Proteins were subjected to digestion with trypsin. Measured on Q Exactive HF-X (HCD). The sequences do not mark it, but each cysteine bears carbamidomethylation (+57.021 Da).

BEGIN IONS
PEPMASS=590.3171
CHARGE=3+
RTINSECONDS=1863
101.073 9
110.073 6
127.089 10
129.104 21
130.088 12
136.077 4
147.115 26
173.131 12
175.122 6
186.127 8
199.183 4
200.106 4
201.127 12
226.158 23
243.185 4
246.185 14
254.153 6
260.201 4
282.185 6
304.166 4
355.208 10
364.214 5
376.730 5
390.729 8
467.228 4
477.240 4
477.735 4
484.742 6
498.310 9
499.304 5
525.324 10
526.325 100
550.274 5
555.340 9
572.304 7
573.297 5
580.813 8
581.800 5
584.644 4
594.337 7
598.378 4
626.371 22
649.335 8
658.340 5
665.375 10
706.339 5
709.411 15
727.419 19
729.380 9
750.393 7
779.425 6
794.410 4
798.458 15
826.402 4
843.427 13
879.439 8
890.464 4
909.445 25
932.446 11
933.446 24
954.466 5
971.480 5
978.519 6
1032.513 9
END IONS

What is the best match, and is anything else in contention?
RIIDGATAQNAM(+15.99)NHIK
Estimated confidence: high
Close rivals: RIIDGATAQNAMNH(+15.99)IK [very low]

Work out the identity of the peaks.
y1 (147.115); y2 (260.201); y5 (658.340); y6 (729.380); y7 (843.427); y8 (971.480); b4 (498.310); b6 (626.371); b7 (727.419); b7++ (364.214); b8 (798.458); y1-H2O (129.104); y1-NH3 (130.088); y7-CH4SO (779.425); y7-NH3 (826.402); y8-NH3 (954.466); y8-NH3++ (477.735); y9-CH4SO (978.519); b2-NH3++ (127.089); b7-H2O (709.411); b7-H2O++ (355.208); b8-H2O++ (390.729); a6 (598.378); p-NH3+++ (584.644); Imm-Q (101.073); Imm-H (110.073)

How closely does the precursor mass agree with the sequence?
Calculated m/z 590.3089 implies an error of +13.8 ppm.